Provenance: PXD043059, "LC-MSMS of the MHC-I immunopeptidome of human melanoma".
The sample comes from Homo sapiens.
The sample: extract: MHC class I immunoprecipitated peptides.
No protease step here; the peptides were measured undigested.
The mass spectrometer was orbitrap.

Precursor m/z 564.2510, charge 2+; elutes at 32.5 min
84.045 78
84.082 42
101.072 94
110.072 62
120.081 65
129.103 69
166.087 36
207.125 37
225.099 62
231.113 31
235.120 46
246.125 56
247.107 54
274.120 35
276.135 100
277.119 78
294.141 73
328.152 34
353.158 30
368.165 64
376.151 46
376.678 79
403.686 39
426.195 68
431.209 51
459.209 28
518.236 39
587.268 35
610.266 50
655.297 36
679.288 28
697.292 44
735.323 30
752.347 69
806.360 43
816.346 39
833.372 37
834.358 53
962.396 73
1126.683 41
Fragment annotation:
y1+ +F	166.087
y2+ +Q	294.141
y3+ +H	431.209
y4+ +S	518.236
y5+ +H	655.297
y5++	328.152
y6+ +P	752.347
y6++	376.678
b3+ +(pyro)-QYT	376.151
b5+ +PH	610.266
b6+ +S	697.292
b7+ +H	834.358
y2-H2O+	276.135
y2-NH3+	277.119
y6-NH3+	735.323
y6-NH3++	368.165
b6-H2O+	679.288
b7-H2O+	816.346
a1+	84.045
a2+	247.107
a7+	806.360
internal-PH-CO	207.125
internal-HS	225.099
internal-PH	235.120
internal-SHQ	353.158
internal-PHSH	459.209
internal-PHSHQ	587.268
Q immonium	101.072
H immonium	110.072
F immonium	120.081
Rank 1: (pyro)-QYTPHSHQF
Confidence in the match: 0.99
Modified residues: cyclisation to pyroglutamate on the N-terminus; Molecular formula: C52H66N14O15; Calculated mass: 1126.4832 Da; Matched intensity: 76%; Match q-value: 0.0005; Organism: Homo sapiens